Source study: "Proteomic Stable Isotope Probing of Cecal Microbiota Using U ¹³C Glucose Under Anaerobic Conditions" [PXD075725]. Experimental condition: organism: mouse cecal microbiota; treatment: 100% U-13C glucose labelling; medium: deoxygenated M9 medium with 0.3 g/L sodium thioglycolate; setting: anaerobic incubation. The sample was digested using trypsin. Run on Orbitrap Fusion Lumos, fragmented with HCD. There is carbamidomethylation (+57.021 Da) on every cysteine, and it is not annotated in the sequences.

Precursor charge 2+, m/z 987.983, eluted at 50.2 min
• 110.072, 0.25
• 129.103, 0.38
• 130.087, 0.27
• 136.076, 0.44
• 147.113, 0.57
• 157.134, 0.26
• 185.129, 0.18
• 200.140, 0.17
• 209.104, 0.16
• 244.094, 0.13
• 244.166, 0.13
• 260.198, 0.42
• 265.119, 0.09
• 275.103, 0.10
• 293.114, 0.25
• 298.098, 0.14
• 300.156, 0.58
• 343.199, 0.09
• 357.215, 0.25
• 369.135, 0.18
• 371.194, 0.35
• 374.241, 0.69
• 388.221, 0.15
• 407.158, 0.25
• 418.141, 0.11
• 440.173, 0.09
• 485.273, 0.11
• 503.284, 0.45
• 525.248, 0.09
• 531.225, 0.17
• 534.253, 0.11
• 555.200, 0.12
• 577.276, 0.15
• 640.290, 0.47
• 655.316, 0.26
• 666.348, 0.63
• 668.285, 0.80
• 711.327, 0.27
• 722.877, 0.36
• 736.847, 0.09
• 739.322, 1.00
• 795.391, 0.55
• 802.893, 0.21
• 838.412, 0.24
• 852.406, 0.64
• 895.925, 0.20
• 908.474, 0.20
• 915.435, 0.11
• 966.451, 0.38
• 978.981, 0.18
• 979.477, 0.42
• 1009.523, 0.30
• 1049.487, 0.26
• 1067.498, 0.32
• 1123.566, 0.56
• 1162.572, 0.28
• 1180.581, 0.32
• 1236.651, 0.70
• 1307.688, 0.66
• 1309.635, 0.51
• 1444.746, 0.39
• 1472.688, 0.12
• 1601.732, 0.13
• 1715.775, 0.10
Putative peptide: ALDACHALNTIEYENIK
Assignment confidence: confident
Competing matches: -
Formula: C85H135N23O29S | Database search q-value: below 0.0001 | Measured neutral mass: 1973.951 Da | Residues whose order the peaks leave open: A1-L2
Interpreted peaks: imm(H) 110.072, y1-H2O 129.103, y1-NH3 130.087, imm(Y) 136.076, y1 147.113, a2 157.134, b2 185.129, int(HA) 209.104, int(EN) 244.094, y2 260.198, int(EY-CO) 265.119, int(EY-H2O) 275.103, int(EY) 293.114, int(CH) 298.098, b3 300.156, a4 343.199, y3-NH3 357.215, int(ACH) 369.135, b4 371.194, y3 374.241, int(YEN) 407.158, int(ACHA) 440.173, y4-H2O 485.273, y4 503.284, b10-H2O^2+ 525.248, b5 531.225, b10^2+ 534.253, a6 640.290, b12^2+ 655.316, y5 666.348, b6 668.285, a7 711.327, y12^2+ 722.877, b13^2+ 736.847, b7 739.322, y6 795.391, y13^2+ 802.893, y14^2+ 838.412, b8 852.406, y15^2+ 895.925, y7 908.474, b9 966.451, prec-H2O^2+ 978.981, prec-NH3^2+ 979.477, y8 1009.523, b10-H2O 1049.487, b10 1067.498, y9 1123.566, b11-H2O 1162.572, b11 1180.581, y10 1236.651, y11 1307.688, b12 1309.635, y12 1444.746, b13 1472.688, b14 1601.732, b15 1715.775